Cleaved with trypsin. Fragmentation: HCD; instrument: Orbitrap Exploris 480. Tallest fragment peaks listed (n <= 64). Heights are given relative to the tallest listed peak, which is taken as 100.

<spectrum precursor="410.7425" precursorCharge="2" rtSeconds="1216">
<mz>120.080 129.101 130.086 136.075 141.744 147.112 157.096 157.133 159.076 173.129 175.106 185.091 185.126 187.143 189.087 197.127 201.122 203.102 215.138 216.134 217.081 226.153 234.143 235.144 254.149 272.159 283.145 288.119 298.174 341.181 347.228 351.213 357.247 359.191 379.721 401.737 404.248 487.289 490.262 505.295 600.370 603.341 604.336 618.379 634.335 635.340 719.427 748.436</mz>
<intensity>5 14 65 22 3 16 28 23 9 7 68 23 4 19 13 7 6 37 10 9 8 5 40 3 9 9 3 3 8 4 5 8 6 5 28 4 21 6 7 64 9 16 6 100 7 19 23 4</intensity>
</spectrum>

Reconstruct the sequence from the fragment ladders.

A neutral mass of 819.470 Da follows from the precursor at m/z 410.7425 with charge 2+.

y series, read from the C-terminus, beginning at water plus a proton (19.018):
y1 147.112: +128.094 = K
y2 234.143: +87.031 = S
y3 347.228: +113.085 = L/I
y4 404.248: +57.020 = G
y5 505.295: +101.047 = T
y6 618.379: +113.084 = L/I
y7 719.427: +101.048 = T
Subtract the last y ion from the whole peptide (MH+): 101.05 = T

The spectrum matches TTLTGLSK, whose calculated mass is 819.470 Da. The mass differences alone cannot distinguish L from I.

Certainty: very strong
Peaks accounted for: 129.10 (y1-18) | 130.09 (y1-17) | 147.11 (y1) | 159.08 (internal-TG) | 173.13 (internal-LS-28) | 175.11 (a2) | 185.09 (b2-18) | 187.14 (internal-TL-28) | 197.13 (internal-TL-18) | 201.12 (internal-LS) | 203.10 (b2) | 215.14 (internal-TL) | 216.13 (y2-18) | 234.14 (y2) | 254.15 (internal-LTG-18) | 272.16 (internal-LTG) | 298.17 (b3-18) | 347.23 (y3) | 351.21 (y7-18(2+)) | 359.19 (internal-TGLS) | 401.74 (parent-18(2+)) | 404.25 (y4) | 487.29 (y5-18) | 505.30 (y5) | 600.37 (y6-18) | 618.38 (y6) | 719.43 (y7)